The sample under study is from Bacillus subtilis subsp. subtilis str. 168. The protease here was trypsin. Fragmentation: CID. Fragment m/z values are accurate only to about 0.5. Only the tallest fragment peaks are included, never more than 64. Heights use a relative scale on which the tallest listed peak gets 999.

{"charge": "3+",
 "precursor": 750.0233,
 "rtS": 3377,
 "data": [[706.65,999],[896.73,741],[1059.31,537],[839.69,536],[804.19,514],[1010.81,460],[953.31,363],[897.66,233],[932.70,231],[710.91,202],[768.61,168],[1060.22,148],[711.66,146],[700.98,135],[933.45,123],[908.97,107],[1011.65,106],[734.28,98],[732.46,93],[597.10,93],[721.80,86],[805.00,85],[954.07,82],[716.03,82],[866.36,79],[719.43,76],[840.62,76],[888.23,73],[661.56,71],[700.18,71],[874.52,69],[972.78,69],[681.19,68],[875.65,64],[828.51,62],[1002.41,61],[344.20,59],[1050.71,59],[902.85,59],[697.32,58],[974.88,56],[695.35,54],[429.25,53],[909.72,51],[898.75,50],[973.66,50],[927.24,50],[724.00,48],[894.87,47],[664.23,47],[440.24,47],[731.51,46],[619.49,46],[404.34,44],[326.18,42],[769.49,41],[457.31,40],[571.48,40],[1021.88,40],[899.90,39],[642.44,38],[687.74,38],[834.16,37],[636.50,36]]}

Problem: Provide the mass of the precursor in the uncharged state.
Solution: Mass (neutral) 2247.048 Da, computed as (m/z − 1.00728) × 3.

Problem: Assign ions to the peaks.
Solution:
404.34,y4
597.10,y11^2
661.56,y12^2 +E
710.91,y13^2 +V
768.61,y14^2 +D
804.19,y15^2 +A
839.69,y16^2 +A
896.73,y17^2 +N
953.31,y18^2 +L
1010.81,y19^2 +D
1059.31,y20^2 +P
706.65,y20^3
344.20,b3 +MPD
457.31,b4 +L
642.44,b6 +NA
828.51,b8 +AD
326.18,b3-H2O
695.35,b7-H2O
734.28,b14-H2O^2

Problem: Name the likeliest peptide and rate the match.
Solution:
  MPDLNAADVEAAMRMVEGTAR (prob. 0.99)

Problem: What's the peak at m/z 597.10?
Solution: The identity of the m/z 597.10 peak is y11^2: the last 11 residues (AAMRMVEGTAR), charge 2+.

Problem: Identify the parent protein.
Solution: Large ribosomal subunit protein uL11 (rplK, Q06796), residues 113 to 133.

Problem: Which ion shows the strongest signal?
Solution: It is y20^3 at m/z 706.65: the last 20 residues (PDLNAADVEAAMRMVEGTAR), charge 3+.